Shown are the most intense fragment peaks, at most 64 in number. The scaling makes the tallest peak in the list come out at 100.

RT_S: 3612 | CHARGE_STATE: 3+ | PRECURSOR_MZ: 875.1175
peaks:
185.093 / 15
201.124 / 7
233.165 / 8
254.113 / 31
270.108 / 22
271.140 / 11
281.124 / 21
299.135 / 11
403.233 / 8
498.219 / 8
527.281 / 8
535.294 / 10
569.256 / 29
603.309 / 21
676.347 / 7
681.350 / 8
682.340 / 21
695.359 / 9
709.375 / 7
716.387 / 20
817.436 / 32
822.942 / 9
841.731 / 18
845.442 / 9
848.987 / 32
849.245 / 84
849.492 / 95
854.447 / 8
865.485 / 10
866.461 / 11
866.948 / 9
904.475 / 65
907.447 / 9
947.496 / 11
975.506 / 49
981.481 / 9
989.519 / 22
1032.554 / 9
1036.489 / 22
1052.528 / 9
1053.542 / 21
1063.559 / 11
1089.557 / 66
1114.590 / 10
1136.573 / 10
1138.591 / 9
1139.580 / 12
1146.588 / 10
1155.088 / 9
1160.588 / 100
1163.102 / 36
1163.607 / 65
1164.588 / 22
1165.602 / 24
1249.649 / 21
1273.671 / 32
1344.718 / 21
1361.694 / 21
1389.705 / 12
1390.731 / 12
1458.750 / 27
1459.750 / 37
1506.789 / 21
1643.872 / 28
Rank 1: GGPSPGDVEAIK[Carbamidomethyl]NAIANASTLAEVER (moderate); or GGPSPGDVE[Carbamidomethyl]AIKNAIANASTLAEVER (very low); or GGPSPGD[Carbamidomethyl]VEAIKNAIANASTLAEVER (very low)
What each peak is, assuming the first:
403.23	y3 +VER
603.31	y5 +AE
716.39	y6 +L
817.44	y7 +T
904.48	y8 +S
975.51	y9 +A
1089.56	y10 +N
1160.59	y11 +A
1273.67	y12 +I
1344.72	y13 +A
1458.75	y14 +N
1643.87	y15 +K[Carbamidomethyl]
1114.59	y21++
1163.10	y22++ +P
299.14	b4
1165.60	b12
281.12	b4-H2O
271.14	a4
270.11	int(PGD)
498.22	int(PGDVE)
569.26	int(PGDVEA)
1163.61	y22++ isotope
1459.75	y14 isotope

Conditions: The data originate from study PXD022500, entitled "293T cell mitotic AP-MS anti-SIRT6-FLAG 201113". Sample from Homo sapiens. The sample: strain: HEK293T; material: cells; treatment: paclitaxel (mitotic arrest); time: mitosis; medium: DMEM with 10% fetal bovine serum; extract: anti-FLAG immunoprecipitation, in-gel digest. Protease: trypsin. Acquired on Q Exactive HF with HCD.